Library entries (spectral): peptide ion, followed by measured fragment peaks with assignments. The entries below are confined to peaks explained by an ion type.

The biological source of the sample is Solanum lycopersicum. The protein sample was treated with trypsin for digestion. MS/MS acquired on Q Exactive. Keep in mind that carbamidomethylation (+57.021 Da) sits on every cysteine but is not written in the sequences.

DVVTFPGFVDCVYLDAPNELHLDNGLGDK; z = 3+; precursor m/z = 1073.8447
120.081  160 imm F
136.076  42 imm Y
147.113  55 y1
155.081  49 internal PG
173.130  42 internal VT-CO
183.113  203 internal VT-H2O
187.108  577 a2
201.124  93 internal VT
215.103  1000 b2
302.152  277 internal FPG
314.171  333 b3
319.162  47 y3
362.172  51 internal FVD
375.134  144 internal VDC
397.209  990 b4-H2O
401.219  179 internal PGFV
415.220  291 b4
463.218  59 internal YLDA
516.247  332 internal PGFVD
544.279  196 b5-H2O
603.312  179 y6
676.280  53 internal PGFVDC
711.357  77 y13++
718.336  170 y7
746.877  173 y14++
831.420  210 y8
968.487  270 y9
1072.015  56 y19++
1081.563  58 y10
1237.574  62 b11
1329.634  523 y24++
1403.672  139 y13-H2O
1421.712  451 y13
1475.726  76 y14-NH3
1492.737  507 y14
1607.755  365 y15
1720.867  155 y16
1721.870  194 y16 13C
1883.903  151 y17
Posterior probability: 99%

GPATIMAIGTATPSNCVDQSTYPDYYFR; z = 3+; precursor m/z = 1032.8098
120.081  83 imm F
136.075  104 imm Y
175.119  85 y1
226.119  62 b3
309.158  68 b4-H2O
322.188  118 y2
422.243  63 b5-H2O
485.253  65 y3
642.333  70 b7
648.316  385 y4
673.261  121 internal PSNCVD
737.401  71 b8-H2O
755.408  118 b8
860.393  1000 y6
1006.443  70 y16++
1023.452  363 y7
1067.541  94 b12-H2O
1124.505  220 y8
1211.542  222 y9
1339.588  101 y10
1454.630  334 y11
Posterior probability: 99%